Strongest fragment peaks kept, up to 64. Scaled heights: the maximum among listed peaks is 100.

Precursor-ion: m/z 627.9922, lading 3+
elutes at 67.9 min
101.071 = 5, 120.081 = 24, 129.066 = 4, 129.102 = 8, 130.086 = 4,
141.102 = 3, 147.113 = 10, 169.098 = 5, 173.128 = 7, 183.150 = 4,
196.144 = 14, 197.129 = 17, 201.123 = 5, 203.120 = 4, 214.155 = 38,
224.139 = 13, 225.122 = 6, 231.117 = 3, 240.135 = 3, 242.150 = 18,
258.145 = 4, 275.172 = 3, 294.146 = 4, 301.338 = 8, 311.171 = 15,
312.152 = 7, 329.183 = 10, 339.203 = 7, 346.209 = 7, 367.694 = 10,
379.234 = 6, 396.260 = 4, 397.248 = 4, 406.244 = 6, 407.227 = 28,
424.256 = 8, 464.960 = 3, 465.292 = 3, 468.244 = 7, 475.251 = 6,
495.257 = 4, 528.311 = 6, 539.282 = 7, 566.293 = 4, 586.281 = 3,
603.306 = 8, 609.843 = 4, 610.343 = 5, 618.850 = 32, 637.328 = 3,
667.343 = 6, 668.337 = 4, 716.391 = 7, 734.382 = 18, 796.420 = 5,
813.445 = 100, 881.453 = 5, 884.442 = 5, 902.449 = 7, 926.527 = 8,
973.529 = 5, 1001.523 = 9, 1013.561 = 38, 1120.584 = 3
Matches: {"AALSRVCGGSVFPAAGAGYK": 0.90}
Chemical formula: C83H132N24O24S | Monoisotopic mass: 1880.9567 Da | Explained intensity: 18% | Bonds covered: 7 of 19 | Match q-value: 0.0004 | Species: Mus musculus | Observed mass: 1880.955 Da
Labelled peaks:
101.071 = 5 <?>, 120.081 = 24 <immonium F>, 129.066 = 4 <?>, 129.102 = 8 <y1-H2O>, 130.086 = 4 <y1-NH3>,
141.102 = 3 <?>, 147.113 = 10 <y1>, 169.098 = 5 <?>, 173.128 = 7 <?>, 183.150 = 4 <?>,
196.144 = 14 <?>, 197.129 = 17 <?>, 201.123 = 5 <?>, 203.120 = 4 <?>, 214.155 = 38 <?>,
224.139 = 13 <?>, 225.122 = 6 <?>, 231.117 = 3 <?>, 240.135 = 3 <?>, 242.150 = 18 <?>,
258.145 = 4 <?>, 275.172 = 3 <?>, 294.146 = 4 <?>, 301.338 = 8 <?>, 311.171 = 15 <?>,
312.152 = 7 <?>, 329.183 = 10 <?>, 339.203 = 7 <?>, 346.209 = 7 <?>, 367.694 = 10 <y8²⁺>,
379.234 = 6 <?>, 396.260 = 4 <?>, 397.248 = 4 <?>, 406.244 = 6 <?>, 407.227 = 28 <?>,
424.256 = 8 <?>, 464.960 = 3 <?>, 465.292 = 3 <?>, 468.244 = 7 <?>, 475.251 = 6 <?>,
495.257 = 4 <y5>, 528.311 = 6 <?>, 539.282 = 7 <?>, 566.293 = 4 <y6>, 586.281 = 3 <?>,
603.306 = 8 <?>, 609.843 = 4 <?>, 610.343 = 5 <?>, 618.850 = 32 <?>, 637.328 = 3 <y7>,
667.343 = 6 <?>, 668.337 = 4 <?>, 716.391 = 7 <?>, 734.382 = 18 <y8>, 796.420 = 5 <?>,
813.445 = 100 <?>, 881.453 = 5 <y9>, 884.442 = 5 <b10-H2O>, 902.449 = 7 <b10>, 926.527 = 8 <?>,
973.529 = 5 <a11>, 1001.523 = 9 <b11>, 1013.561 = 38 <?>, 1120.584 = 3 <?>
Likely interfering peptide: QLSLPLQEAQK (2+), giving 242.150 is b2; 275.172 is y2; 329.183 is b3; 346.209 is y3; 475.251 is y4; 603.306 is y5; 716.391 is y6; 813.445 is y7; 926.527 is y8; 1013.561 is y9

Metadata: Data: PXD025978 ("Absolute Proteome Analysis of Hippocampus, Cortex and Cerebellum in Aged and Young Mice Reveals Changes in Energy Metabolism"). Origin (species): Mus musculus. Digestion: trypsin. Spectra from Q Exactive HF, fragmentation method HCD.